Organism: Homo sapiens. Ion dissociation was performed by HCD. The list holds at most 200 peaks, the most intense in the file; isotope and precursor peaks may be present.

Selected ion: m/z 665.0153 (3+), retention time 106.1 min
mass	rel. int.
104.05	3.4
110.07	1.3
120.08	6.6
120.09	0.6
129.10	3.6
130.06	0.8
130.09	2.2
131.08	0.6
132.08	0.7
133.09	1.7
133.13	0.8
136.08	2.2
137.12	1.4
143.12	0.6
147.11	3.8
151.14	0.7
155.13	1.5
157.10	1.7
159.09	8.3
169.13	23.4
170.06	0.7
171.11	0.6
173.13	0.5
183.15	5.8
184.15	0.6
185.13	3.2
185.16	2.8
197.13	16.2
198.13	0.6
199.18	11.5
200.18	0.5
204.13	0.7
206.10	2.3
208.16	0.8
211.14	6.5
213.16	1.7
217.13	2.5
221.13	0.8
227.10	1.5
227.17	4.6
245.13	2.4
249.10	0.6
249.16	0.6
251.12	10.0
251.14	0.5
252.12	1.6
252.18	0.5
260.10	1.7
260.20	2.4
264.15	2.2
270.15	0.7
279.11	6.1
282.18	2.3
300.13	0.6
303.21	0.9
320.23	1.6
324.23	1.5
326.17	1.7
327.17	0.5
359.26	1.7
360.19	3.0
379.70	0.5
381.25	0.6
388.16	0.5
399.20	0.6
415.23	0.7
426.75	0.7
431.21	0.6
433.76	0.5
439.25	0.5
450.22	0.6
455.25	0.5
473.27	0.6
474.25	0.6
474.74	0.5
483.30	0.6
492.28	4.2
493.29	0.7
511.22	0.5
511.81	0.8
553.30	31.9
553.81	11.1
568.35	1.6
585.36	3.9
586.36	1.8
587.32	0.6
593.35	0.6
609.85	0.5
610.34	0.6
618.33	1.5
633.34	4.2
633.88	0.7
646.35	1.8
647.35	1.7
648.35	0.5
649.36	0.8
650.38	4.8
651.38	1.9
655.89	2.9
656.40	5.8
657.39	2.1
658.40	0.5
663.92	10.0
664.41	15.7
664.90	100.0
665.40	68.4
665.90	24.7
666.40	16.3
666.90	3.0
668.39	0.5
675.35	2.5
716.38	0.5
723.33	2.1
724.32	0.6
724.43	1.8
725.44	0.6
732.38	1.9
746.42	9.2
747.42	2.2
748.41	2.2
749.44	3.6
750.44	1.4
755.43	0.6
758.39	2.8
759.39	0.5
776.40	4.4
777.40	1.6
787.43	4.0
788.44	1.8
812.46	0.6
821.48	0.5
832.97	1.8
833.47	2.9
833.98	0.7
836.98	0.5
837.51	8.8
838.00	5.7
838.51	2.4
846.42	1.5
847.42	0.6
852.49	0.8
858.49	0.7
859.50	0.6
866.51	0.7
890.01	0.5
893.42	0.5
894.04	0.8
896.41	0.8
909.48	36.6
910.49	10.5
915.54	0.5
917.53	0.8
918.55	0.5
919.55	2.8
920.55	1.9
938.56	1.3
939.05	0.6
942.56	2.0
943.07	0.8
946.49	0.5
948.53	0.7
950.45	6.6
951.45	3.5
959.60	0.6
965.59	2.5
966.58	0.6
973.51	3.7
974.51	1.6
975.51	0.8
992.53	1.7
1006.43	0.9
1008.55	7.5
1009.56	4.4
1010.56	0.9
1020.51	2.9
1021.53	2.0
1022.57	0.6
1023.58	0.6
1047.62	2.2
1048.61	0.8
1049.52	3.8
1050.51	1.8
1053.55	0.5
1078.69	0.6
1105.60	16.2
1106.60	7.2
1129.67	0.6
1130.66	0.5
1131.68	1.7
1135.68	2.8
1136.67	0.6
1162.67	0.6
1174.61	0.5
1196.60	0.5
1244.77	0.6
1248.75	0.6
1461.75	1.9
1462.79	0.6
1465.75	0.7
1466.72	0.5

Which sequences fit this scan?
PEC[Carbamidomethyl]M[Oxidation]KLLPVYLNC[Carbamidomethyl]VLK
Posterior probability: 0.98

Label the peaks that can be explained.
imm. M (104.05); y1-H2O (129.10); y1-NH3 (130.09); imm. Y (136.08); y1 (147.11); b2 (227.10); y2 (260.20); internal LLP (324.23); y3 (359.26); internal PVY (360.19); internal LNC[Carbamidomethyl] (388.16); y7(2+) (455.25); internal LPVY (473.27); y9(2+) (553.30); y9(2+) iso1 (553.81); internal PVYLN (587.32); y10(2+) (609.85); y10(2+) iso1 (610.34); y5 (633.34); y6 (746.42); y6 iso1 (747.42); y7 (909.48); y7 iso1 (910.49); y8 (1008.55); y8 iso1 (1009.56); y8 iso2 (1010.56); y9 (1105.60); y9 iso1 (1106.60)